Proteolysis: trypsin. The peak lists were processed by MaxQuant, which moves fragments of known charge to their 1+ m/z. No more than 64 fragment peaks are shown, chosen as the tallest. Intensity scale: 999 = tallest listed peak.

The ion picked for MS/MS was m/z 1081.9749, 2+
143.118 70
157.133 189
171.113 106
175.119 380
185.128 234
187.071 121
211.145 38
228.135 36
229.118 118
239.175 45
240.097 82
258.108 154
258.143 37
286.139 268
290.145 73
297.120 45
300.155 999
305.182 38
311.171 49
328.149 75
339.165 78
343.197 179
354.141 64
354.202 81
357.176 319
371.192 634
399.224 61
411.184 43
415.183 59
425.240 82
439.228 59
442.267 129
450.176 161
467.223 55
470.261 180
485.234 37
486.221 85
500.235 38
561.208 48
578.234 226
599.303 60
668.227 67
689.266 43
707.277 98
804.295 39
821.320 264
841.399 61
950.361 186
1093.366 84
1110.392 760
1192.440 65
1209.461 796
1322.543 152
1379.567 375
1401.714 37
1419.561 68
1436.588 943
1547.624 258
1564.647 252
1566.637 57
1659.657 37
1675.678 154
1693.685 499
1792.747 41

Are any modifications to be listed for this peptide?
Yes, the peptide has carbamidomethylation on C12 and carbamidomethylation on C17.

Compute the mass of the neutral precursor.
By the relation M = (m/z − 1.00728) × 2, M is 2161.935 Da.

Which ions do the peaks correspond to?
m/z 175.119: y1 +R
m/z 290.145: y2 +D
m/z 450.176: y3 +C[Carbamidomethyl]
m/z 578.234: y4 +Q
m/z 707.277: y5 +E
m/z 821.320: y6 +N
m/z 950.361: y7 +E
m/z 1110.392: y8 +C[Carbamidomethyl]
m/z 1209.461: y9 +V
m/z 1322.543: y10 +I
m/z 1379.567: y11 +G
m/z 1436.588: y12 +G
m/z 1564.647: y13 +Q
m/z 1693.685: y14 +E
m/z 1792.747: y15 +V
m/z 185.128: b2 +AL
m/z 300.155: b3 +D
m/z 371.192: b4 +A
m/z 470.261: b5 +V
m/z 599.303: b6 +E
m/z 841.399: b9 +QGG
m/z 561.208: y4-NH3
m/z 689.266: y5-H2O
m/z 804.295: y6-NH3
m/z 1093.366: y8-NH3
m/z 1192.440: y9-NH3
m/z 1419.561: y12-NH3
m/z 1547.624: y13-NH3
m/z 1675.678: y14-H2O
m/z 157.133: a2
m/z 343.197: a4
m/z 442.267: a5
m/z 143.118: internal AV-CO
m/z 171.113: internal AV
m/z 187.071: internal DA
m/z 228.135: internal GGI
m/z 229.118: internal LD
m/z 240.097: internal EQ-H2O
m/z 258.108: internal EQ
m/z 286.139: internal DAV
m/z 339.165: internal VEQ-H2O
m/z 357.176: internal VEQ
m/z 399.224: internal LDAV
m/z 415.183: internal DAVE

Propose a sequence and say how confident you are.
ALDAVEQGGIVC[Carbamidomethyl]ENEQC[Carbamidomethyl]DR 99%

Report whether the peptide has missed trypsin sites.
There are none.

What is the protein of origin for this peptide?
N(4)-(Beta-N-acetylglucosaminyl)-L-asparaginase (O02467, Spodoptera frugiperda), residues 30 to 48 (shared; other genes: 2).